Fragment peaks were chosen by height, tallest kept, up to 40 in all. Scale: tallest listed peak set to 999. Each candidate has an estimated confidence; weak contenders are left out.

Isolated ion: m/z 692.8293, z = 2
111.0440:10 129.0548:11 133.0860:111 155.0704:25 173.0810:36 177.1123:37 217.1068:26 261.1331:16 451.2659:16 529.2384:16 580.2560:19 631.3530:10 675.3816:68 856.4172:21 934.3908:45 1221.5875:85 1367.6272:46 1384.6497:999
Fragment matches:
mz,ion
451.2659,y3
856.4172,y6
529.2384,b5
934.3908,b8
1384.6497,precursor
Candidate peptides:
1) REAGDEFELRY (about even)
Observed mass: 1383.644 Da

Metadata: The sample derives from Homo sapiens. Sample details: material: primary tumor tissue (colon); clinical group: colorectal signet ring cell carcinoma; extract: HLA class I peptides (W6/32 immunoprecipitation). These are peptides measured without any protease digest. MS/MS acquired on Orbitrap Ascend.